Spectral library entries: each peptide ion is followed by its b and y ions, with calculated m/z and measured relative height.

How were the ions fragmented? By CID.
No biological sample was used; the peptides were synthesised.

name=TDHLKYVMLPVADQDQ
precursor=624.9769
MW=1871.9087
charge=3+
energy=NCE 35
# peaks
Masse 217.082 Int. 1 <b2>
Masse 234.116 Int. 1 <b4^2>
Masse 262.103 Int. 8 <y2>
Masse 298.164 Int. 1 <b5^2>
Masse 354.141 Int. 1 <b3>
Masse 379.695 Int. 1 <b6^2>
Masse 390.162 Int. 3 <y3>
Masse 429.229 Int. 2 <b7^2>
Masse 467.225 Int. 1 <b4>
Masse 494.750 Int. 6 <b8^2>
Masse 505.189 Int. 9 <y4>
Masse 551.292 Int. 55 <b9^2>
Masse 576.226 Int. 18 <y5>
Masse 595.320 Int. 3 <b5>
Masse 599.818 Int. 4 <b10^2>
Masse 649.352 Int. 22 <b11^2>
Masse 675.294 Int. 1 <y6>
Masse 684.871 Int. 46 <b12^2>
Masse 703.853 Int. 1 <y12^2>
Masse 742.384 Int. 21 <b13^2>
Masse 758.383 Int. 1 <b6>
Masse 760.395 Int. 1 <y13^2>
Masse 772.347 Int. 15 <y7>
Masse 806.414 Int. 62 <b14^2>
Masse 828.924 Int. 1 <y14^2>
Masse 857.452 Int. 3 <b7>
Masse 863.927 Int. 100 <b15^2>
Masse 885.431 Int. 2 <y8>
Masse 886.438 Int. 1 <y15^2>
Masse 988.492 Int. 3 <b8>
Masse 1016.472 Int. 1 <y9>
Masse 1101.576 Int. 8 <b9>
Masse 1115.540 Int. 1 <y10>
Masse 1297.697 Int. 1 <b11>

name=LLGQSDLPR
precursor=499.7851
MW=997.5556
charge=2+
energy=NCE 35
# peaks
Masse 175.119 Int. 1 <y1>
Masse 227.175 Int. 23 <b2>
Masse 272.172 Int. 15 <y2>
Masse 284.197 Int. 3 <b3>
Masse 294.161 Int. 1 <y5^2>
Masse 358.190 Int. 1 <y6^2>
Masse 385.256 Int. 14 <y3>
Masse 386.701 Int. 5 <y7^2>
Masse 412.255 Int. 9 <b4>
Masse 443.243 Int. 9 <y8^2>
Masse 587.315 Int. 24 <y5>
Masse 614.314 Int. 5 <b6>
Masse 715.373 Int. 5 <y6>
Masse 727.398 Int. 7 <b7>
Masse 772.395 Int. 100 <y7>
Masse 824.451 Int. 1 <b8>
Masse 885.479 Int. 3 <y8>

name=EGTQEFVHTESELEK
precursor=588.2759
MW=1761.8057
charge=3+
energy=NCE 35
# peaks
Masse 187.071 Int. 1 <b2>
Masse 195.123 Int. 1 <y3^2>
Masse 276.155 Int. 1 <y2>
Masse 288.119 Int. 1 <b3>
Masse 303.161 Int. 1 <y5^2>
Masse 389.239 Int. 1 <y3>
Masse 416.178 Int. 1 <b4>
Masse 418.206 Int. 2 <y7^2>
Masse 464.712 Int. 1 <b8^2>
Masse 486.735 Int. 38 <y8^2>
Masse 515.235 Int. 2 <b9^2>
Masse 518.282 Int. 2 <y4>
Masse 536.269 Int. 18 <y9^2>
Masse 545.220 Int. 4 <b5>
Masse 579.757 Int. 17 <b10^2>
Masse 605.314 Int. 8 <y5>
Masse 609.804 Int. 100 <y10^2>
Masse 623.273 Int. 1 <b11^2>
Masse 674.325 Int. 83 <y11^2>
Masse 692.289 Int. 1 <b6>
Masse 734.357 Int. 1 <y6>
Masse 738.354 Int. 5 <y12^2>
Masse 744.336 Int. 2 <b13^2>
Masse 788.878 Int. 4 <y13^2>
Masse 791.357 Int. 2 <b7>
Masse 808.857 Int. 2 <b14^2>
Masse 817.389 Int. 4 <y14^2>
Masse 835.404 Int. 3 <y7>
Masse 928.416 Int. 1 <b8>
Masse 972.463 Int. 1 <y8>
Masse 1029.464 Int. 1 <b9>
Masse 1071.532 Int. 1 <y9>
Masse 1218.600 Int. 1 <y10>
Masse 1245.538 Int. 1 <b11>
Masse 1347.643 Int. 1 <y11>

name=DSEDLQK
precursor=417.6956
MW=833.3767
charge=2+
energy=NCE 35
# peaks
Masse 147.113 Int. 29 <y1>
Masse 203.066 Int. 37 <b2>
Masse 275.171 Int. 23 <y2>
Masse 316.666 Int. 10 <y5^2>
Masse 332.109 Int. 16 <b3>
Masse 360.182 Int. 26 <y6^2>
Masse 388.255 Int. 28 <y3>
Masse 447.136 Int. 12 <b4>
Masse 503.282 Int. 66 <y4>
Masse 560.220 Int. 36 <b5>
Masse 632.325 Int. 100 <y5>
Masse 688.278 Int. 37 <b6>
Masse 719.357 Int. 2 <y6>

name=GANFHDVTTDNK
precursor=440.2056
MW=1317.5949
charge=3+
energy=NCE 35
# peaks
Masse 129.066 Int. 4 <b2>
Masse 131.081 Int. 1 <y2^2>
Masse 147.113 Int. 1 <y1>
Masse 239.119 Int. 3 <y4^2>
Masse 243.109 Int. 6 <b3>
Masse 261.156 Int. 8 <y2>
Masse 264.122 Int. 1 <b5^2>
Masse 289.643 Int. 9 <y5^2>
Masse 321.635 Int. 2 <b6^2>
Masse 339.177 Int. 2 <y6^2>
Masse 371.169 Int. 11 <b7^2>
Masse 376.183 Int. 6 <y3>
Masse 390.177 Int. 3 <b4>
Masse 396.690 Int. 1 <y7^2>
Masse 421.693 Int. 24 <b8^2>
Masse 465.220 Int. 4 <y8^2>
Masse 472.217 Int. 5 <b9^2>
Masse 477.230 Int. 21 <y4>
Masse 527.236 Int. 1 <b5>
Masse 529.731 Int. 7 <b10^2>
Masse 538.754 Int. 25 <y9^2>
Masse 578.278 Int. 24 <y5>
Masse 586.752 Int. 5 <b11^2>
Masse 595.775 Int. 100 <y10^2>
Masse 631.294 Int. 1 <y11^2>
Masse 642.263 Int. 2 <b6>
Masse 677.346 Int. 2 <y6>
Masse 741.331 Int. 5 <b7>
Masse 792.373 Int. 1 <y7>
Masse 842.379 Int. 2 <b8>
Masse 929.432 Int. 1 <y8>
Masse 943.427 Int. 1 <b9>
Masse 1058.454 Int. 1 <b10>

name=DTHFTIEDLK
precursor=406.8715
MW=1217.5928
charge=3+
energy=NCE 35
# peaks
Masse 147.113 Int. 4 <y1>
Masse 177.574 Int. 1 <b3^2>
Masse 188.116 Int. 1 <y3^2>
Masse 217.082 Int. 2 <b2>
Masse 251.108 Int. 1 <b4^2>
Masse 252.637 Int. 5 <y4^2>
Masse 260.197 Int. 43 <y2>
Masse 301.632 Int. 14 <b5^2>
Masse 309.179 Int. 16 <y5^2>
Masse 354.141 Int. 2 <b3>
Masse 358.174 Int. 21 <b6^2>
Masse 359.703 Int. 7 <y6^2>
Masse 375.224 Int. 18 <y3>
Masse 422.695 Int. 9 <b7^2>
Masse 433.237 Int. 2 <y7^2>
Masse 480.209 Int. 24 <b8^2>
Masse 501.209 Int. 2 <b4>
Masse 504.266 Int. 100 <y4>
Masse 552.290 Int. 6 <y9^2>
Masse 602.257 Int. 30 <b5>
Masse 617.350 Int. 18 <y5>
Masse 715.341 Int. 8 <b6>
Masse 718.398 Int. 1 <y6>
Masse 844.384 Int. 1 <b7>
Masse 959.411 Int. 1 <b8>

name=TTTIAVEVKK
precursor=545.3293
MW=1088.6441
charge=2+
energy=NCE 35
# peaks
Masse 203.103 Int. 13 <b2>
Masse 275.208 Int. 6 <y2>
Masse 304.150 Int. 5 <b3>
Masse 337.216 Int. 1 <y6^2>
Masse 374.276 Int. 12 <y3>
Masse 393.758 Int. 2 <y7^2>
Masse 417.234 Int. 5 <b4>
Masse 444.282 Int. 81 <y8^2>
Masse 472.277 Int. 2 <b9^2>
Masse 488.271 Int. 9 <b5>
Masse 494.806 Int. 19 <y9^2>
Masse 503.319 Int. 26 <y4>
Masse 587.340 Int. 4 <b6>
Masse 602.387 Int. 38 <y5>
Masse 673.424 Int. 100 <y6>
Masse 716.383 Int. 4 <b7>
Masse 786.508 Int. 46 <y7>
Masse 815.451 Int. 6 <b8>
Masse 887.556 Int. 85 <y8>
Masse 943.546 Int. 4 <b9>
Masse 988.604 Int. 1 <y9>

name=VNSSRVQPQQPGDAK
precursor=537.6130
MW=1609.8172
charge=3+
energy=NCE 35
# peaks
Masse 214.119 Int. 8 <b2>
Masse 218.150 Int. 9 <y2>
Masse 244.129 Int. 2 <y5^2>
Masse 301.151 Int. 3 <b3>
Masse 308.158 Int. 1 <y6^2>
Masse 322.180 Int. 2 <b6^2>
Masse 333.177 Int. 4 <y3>
Masse 372.188 Int. 2 <y7^2>
Masse 386.209 Int. 8 <b7^2>
Masse 388.183 Int. 1 <b4>
Masse 390.198 Int. 1 <y4>
Masse 420.714 Int. 29 <y8^2>
Masse 434.735 Int. 1 <b8^2>
Masse 484.743 Int. 3 <y9^2>
Masse 487.251 Int. 16 <y5>
Masse 498.765 Int. 10 <b9^2>
Masse 544.284 Int. 1 <b5>
Masse 562.794 Int. 12 <b10^2>
Masse 611.320 Int. 1 <b11^2>
Masse 612.328 Int. 3 <y11^2>
Masse 615.310 Int. 7 <y6>
Masse 639.831 Int. 1 <b12^2>
Masse 643.352 Int. 2 <b6>
Masse 655.844 Int. 14 <y12^2>
Masse 697.345 Int. 11 <b13^2>
Masse 699.360 Int. 100 <y13^2>
Masse 732.863 Int. 1 <b14^2>
Masse 743.368 Int. 1 <y7>
Masse 756.382 Int. 29 <y14^2>
Masse 771.411 Int. 12 <b7>
Masse 840.421 Int. 20 <y8>
Masse 868.464 Int. 1 <b8>
Masse 968.480 Int. 1 <y9>
Masse 996.522 Int. 1 <b9>
Masse 1067.548 Int. 1 <y10>
Masse 1124.581 Int. 1 <b10>
Masse 1278.655 Int. 1 <b12>

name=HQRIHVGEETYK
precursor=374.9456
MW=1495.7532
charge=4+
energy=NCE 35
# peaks
Masse 141.413 Int. 1 <b3^3>
Masse 147.113 Int. 8 <y1>
Masse 155.592 Int. 1 <y2^2>
Masse 179.108 Int. 1 <b4^3>
Masse 206.116 Int. 3 <y3^2>
Masse 211.617 Int. 1 <b3^2>
Masse 224.794 Int. 3 <b5^3>
Masse 257.817 Int. 5 <b6^3>
Masse 266.125 Int. 1 <b2>
Masse 268.159 Int. 1 <b4^2>
Masse 276.824 Int. 19 <b7^3>
Masse 310.176 Int. 32 <y2>
Masse 319.839 Int. 39 <b8^3>
Masse 321.491 Int. 1 <y8^3>
Masse 336.688 Int. 100 <b5^2>
Masse 359.185 Int. 7 <y9^3>
Masse 362.853 Int. 34 <b9^3>
Masse 386.222 Int. 13 <b6^2>
Masse 396.535 Int. 8 <b10^3>
Masse 411.219 Int. 29 <y10^3>
Masse 411.224 Int. 29 <y3>
Masse 413.203 Int. 12 <y7^2>
Masse 414.733 Int. 16 <b7^2>
Masse 422.226 Int. 1 <b3>
Masse 450.890 Int. 3 <b11^3>
Masse 453.905 Int. 2 <y11^3>
Masse 479.254 Int. 41 <b8^2>
Masse 481.733 Int. 1 <y8^2>
Masse 535.310 Int. 8 <b4>
Masse 540.266 Int. 14 <y4>
Masse 543.776 Int. 22 <b9^2>
Masse 594.299 Int. 10 <b10^2>
Masse 669.309 Int. 5 <y5>
Masse 672.369 Int. 1 <b5>
Masse 675.831 Int. 1 <b11^2>
Masse 726.330 Int. 8 <y6>
Masse 771.437 Int. 1 <b6>
Masse 825.399 Int. 1 <y7>

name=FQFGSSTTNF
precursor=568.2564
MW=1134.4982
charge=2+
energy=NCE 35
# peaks
Masse 166.086 Int. 38 <y1>
Masse 276.134 Int. 33 <b2>
Masse 280.129 Int. 36 <y2>
Masse 381.177 Int. 40 <y3>
Masse 423.203 Int. 47 <b3>
Masse 480.224 Int. 22 <b4>
Masse 482.225 Int. 53 <y4>
Masse 654.288 Int. 40 <b6>
Masse 656.289 Int. 27 <y6>
Masse 713.310 Int. 45 <y7>
Masse 755.336 Int. 28 <b7>
Masse 856.384 Int. 47 <b8>
Masse 860.378 Int. 14 <y8>
Masse 970.427 Int. 100 <b9>
Masse 988.437 Int. 2 <y9>

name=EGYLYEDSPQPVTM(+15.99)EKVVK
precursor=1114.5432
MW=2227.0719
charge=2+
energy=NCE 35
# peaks
Masse 345.250 Int. 3 <y3>
Masse 350.135 Int. 5 <b3>
Masse 463.219 Int. 2 <b4>
Masse 473.345 Int. 6 <y4>
Masse 602.387 Int. 4 <y5>
Masse 626.282 Int. 6 <b5>
Masse 636.355 Int. 1 <y11^2>
Masse 679.871 Int. 15 <y12^2>
Masse 737.385 Int. 14 <y13^2>
Masse 749.423 Int. 7 <y6>
Masse 755.325 Int. 7 <b6>
Masse 801.906 Int. 10 <y14^2>
Masse 850.470 Int. 24 <y7>
Masse 870.352 Int. 28 <b7>
Masse 883.438 Int. 23 <y15^2>
Masse 939.979 Int. 23 <y16^2>
Masse 942.422 Int. 2 <b16^2>
Masse 949.539 Int. 3 <y8>
Masse 957.384 Int. 15 <b8>
Masse 991.956 Int. 5 <b17^2>
Masse 1021.511 Int. 7 <y17^2>
Masse 1041.490 Int. 13 <b18^2>
Masse 1046.591 Int. 67 <y9>
Masse 1050.022 Int. 12 <y18^2>
Masse 1054.436 Int. 4 <b9>
Masse 1174.650 Int. 3 <y10>
Masse 1182.495 Int. 21 <b10>
Masse 1271.703 Int. 68 <y11>
Masse 1279.548 Int. 1 <b11>
Masse 1358.735 Int. 100 <y12>
Masse 1378.616 Int. 11 <b12>
Masse 1473.762 Int. 35 <y13>
Masse 1479.664 Int. 4 <b13>
Masse 1602.804 Int. 20 <y14>
Masse 1626.699 Int. 2 <b14>
Masse 1755.742 Int. 4 <b15>
Masse 1765.868 Int. 8 <y15>
Masse 1878.952 Int. 1 <y16>
Masse 1883.837 Int. 3 <b16>
Masse 1982.905 Int. 4 <b17>

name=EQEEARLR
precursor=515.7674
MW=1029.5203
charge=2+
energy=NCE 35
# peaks
Masse 175.119 Int. 40 <y1>
Masse 258.108 Int. 29 <b2>
Masse 258.174 Int. 29 <y4^2>
Masse 288.203 Int. 13 <y2>
Masse 322.696 Int. 23 <y5^2>
Masse 372.170 Int. 3 <b6^2>
Masse 387.151 Int. 14 <b3>
Masse 387.217 Int. 14 <y6^2>
Masse 428.712 Int. 9 <b7^2>
Masse 444.304 Int. 8 <y3>
Masse 451.246 Int. 100 <y7^2>
Masse 515.341 Int. 1 <y4>
Masse 516.194 Int. 1 <b4>
Masse 587.231 Int. 3 <b5>
Masse 644.384 Int. 8 <y5>
Masse 743.332 Int. 8 <b6>
Masse 773.426 Int. 5 <y6>
Masse 856.416 Int. 37 <b7>
Masse 901.485 Int. 3 <y7>

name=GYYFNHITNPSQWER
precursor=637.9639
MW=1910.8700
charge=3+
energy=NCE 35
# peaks
Masse 221.092 Int. 6 <b2>
Masse 245.624 Int. 1 <y3^2>
Masse 304.162 Int. 3 <y2>
Masse 309.653 Int. 1 <y4^2>
Masse 353.169 Int. 1 <y5^2>
Masse 384.155 Int. 6 <b3>
Masse 391.666 Int. 1 <b6^2>
Masse 401.696 Int. 67 <y6^2>
Masse 448.208 Int. 1 <b7^2>
Masse 458.717 Int. 16 <y7^2>
Masse 490.241 Int. 21 <y3>
Masse 498.732 Int. 10 <b8^2>
Masse 509.241 Int. 5 <y8^2>
Masse 531.224 Int. 2 <b4>
Masse 555.754 Int. 20 <b9^2>
Masse 565.783 Int. 1 <y9^2>
Masse 604.280 Int. 7 <b10^2>
Masse 618.299 Int. 24 <y4>
Masse 645.267 Int. 1 <b5>
Masse 647.796 Int. 7 <b11^2>
Masse 691.334 Int. 11 <y11^2>
Masse 705.331 Int. 8 <y5>
Masse 711.826 Int. 11 <b12^2>
Masse 764.868 Int. 44 <y12^2>
Masse 782.326 Int. 1 <b6>
Masse 802.384 Int. 45 <y6>
Masse 846.400 Int. 100 <y13^2>
Masse 869.386 Int. 5 <b14^2>
Masse 895.410 Int. 6 <b7>
Masse 916.427 Int. 13 <y7>
Masse 927.932 Int. 1 <y14^2>
Masse 996.457 Int. 9 <b8>
Masse 1017.475 Int. 3 <y8>
Masse 1110.500 Int. 20 <b9>
Masse 1130.559 Int. 1 <y9>
Masse 1207.553 Int. 1 <b10>
Masse 1267.618 Int. 1 <y10>
Masse 1294.585 Int. 1 <b11>

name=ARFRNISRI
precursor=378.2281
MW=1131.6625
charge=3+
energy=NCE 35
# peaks
Masse 132.102 Int. 5 <y1>
Masse 188.111 Int. 1 <b3^2>
Masse 188.121 Int. 1 <y3^2>
Masse 228.146 Int. 19 <b2>
Masse 266.161 Int. 57 <b4^2>
Masse 288.203 Int. 9 <y2>
Masse 323.183 Int. 54 <b5^2>
Masse 375.214 Int. 1 <b3>
Masse 375.235 Int. 1 <y3>
Masse 379.725 Int. 1 <b6^2>
Masse 379.735 Int. 1 <y6^2>
Masse 423.241 Int. 14 <b7^2>
Masse 453.269 Int. 100 <y7^2>
Masse 488.319 Int. 33 <y4>
Masse 501.291 Int. 10 <b8^2>
Masse 531.315 Int. 2 <b4>
Masse 531.320 Int. 2 <y8^2>
Masse 602.362 Int. 26 <y5>
Masse 645.358 Int. 1 <b5>
Masse 758.442 Int. 1 <b6>
Masse 845.474 Int. 1 <b7>